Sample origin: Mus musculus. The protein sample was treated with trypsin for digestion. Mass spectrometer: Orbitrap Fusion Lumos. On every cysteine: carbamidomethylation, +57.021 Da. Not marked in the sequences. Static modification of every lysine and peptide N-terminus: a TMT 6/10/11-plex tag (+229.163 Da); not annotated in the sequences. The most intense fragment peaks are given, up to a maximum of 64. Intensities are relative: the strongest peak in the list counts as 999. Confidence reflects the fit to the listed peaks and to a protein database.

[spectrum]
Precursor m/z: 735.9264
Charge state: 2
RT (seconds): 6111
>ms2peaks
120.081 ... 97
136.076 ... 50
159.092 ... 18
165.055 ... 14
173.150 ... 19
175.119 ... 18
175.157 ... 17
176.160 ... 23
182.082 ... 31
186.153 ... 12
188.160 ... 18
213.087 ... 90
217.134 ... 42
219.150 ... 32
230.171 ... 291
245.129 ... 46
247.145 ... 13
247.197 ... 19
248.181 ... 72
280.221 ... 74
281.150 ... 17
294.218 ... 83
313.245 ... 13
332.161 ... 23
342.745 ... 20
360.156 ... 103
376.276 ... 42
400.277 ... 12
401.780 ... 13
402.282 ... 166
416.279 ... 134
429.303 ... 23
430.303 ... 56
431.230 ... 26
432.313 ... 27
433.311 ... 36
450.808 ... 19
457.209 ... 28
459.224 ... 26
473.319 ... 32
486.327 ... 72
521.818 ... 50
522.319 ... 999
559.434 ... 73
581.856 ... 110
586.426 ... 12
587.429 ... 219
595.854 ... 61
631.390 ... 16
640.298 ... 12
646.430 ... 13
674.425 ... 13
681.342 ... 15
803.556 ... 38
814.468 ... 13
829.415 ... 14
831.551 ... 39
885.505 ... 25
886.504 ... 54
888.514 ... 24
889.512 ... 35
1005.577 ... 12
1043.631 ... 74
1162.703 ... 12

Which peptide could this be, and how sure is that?
KPFPDFVY
Estimated probability: 95%

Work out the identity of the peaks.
{"120.08": "imm F", "136.08": "imm Y", "182.08": "y1", "213.09": "internal PD", "217.13": "internal PF-CO", "219.15": "internal FV-CO", "230.17": "intact tag", "245.13": "internal PF", "247.15": "internal FV", "281.15": "y2", "360.16": "internal FPD", "457.21": "internal PFPD", "459.22": "internal PDFV", "522.32": "b5²⁺", "559.43": "a1", "587.43": "b1", "595.85": "b6²⁺", "640.30": "y5", "803.56": "a3", "831.55": "b3", "1043.63": "b5"}

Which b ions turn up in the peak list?
b1, b3, b5 and b6.

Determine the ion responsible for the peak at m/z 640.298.
The peak at m/z 640.298 comes from y5, that is, the last 5 residues (PDFVY), charge 1+.